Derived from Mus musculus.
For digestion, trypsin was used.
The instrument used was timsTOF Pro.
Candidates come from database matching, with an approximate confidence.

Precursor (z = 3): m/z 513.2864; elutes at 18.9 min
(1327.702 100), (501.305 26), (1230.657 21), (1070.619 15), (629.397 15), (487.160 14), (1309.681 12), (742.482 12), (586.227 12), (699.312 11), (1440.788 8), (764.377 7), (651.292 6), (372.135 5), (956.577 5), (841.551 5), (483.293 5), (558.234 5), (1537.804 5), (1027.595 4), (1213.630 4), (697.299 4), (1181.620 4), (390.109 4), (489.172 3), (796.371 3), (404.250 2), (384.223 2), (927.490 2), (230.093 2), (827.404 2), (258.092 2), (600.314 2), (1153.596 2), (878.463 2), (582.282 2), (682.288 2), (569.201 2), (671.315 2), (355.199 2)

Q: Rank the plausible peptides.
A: PLPC[+57.0215]NDVIKPGTVK - 99%

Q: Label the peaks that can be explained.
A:
- 1327.702: y12
- 501.305: y5
- 1230.657: y11
- 1070.619: y10
- 629.397: y6
- 487.160: int. PC[+57.0215]ND
- 1309.681: y12-H2O
- 742.482: y7
- 586.227: int. PC[+57.0215]NDV
- 699.312: int. PC[+57.0215]NDVI
- 1440.788: y13
- 372.135: int. PC[+57.0215]N
- 956.577: y9
- 841.551: y8
- 483.293: y5-H2O
- 1213.630: y11-NH3
- 697.299: b6
- 390.109: int. C[+57.0215]ND
- 796.371: b7
- 404.250: y4
- 384.223: int. KPGT
- 258.092: int. PC[+57.0215]
- 355.199: int. PGTV

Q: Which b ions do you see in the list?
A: b6 and b7.

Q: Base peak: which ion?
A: Peak m/z 1327.702 -> y12: the last 12 residues (PCNDVIKPGTVK), charge 1+.

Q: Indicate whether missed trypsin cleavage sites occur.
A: Missed sites: 0.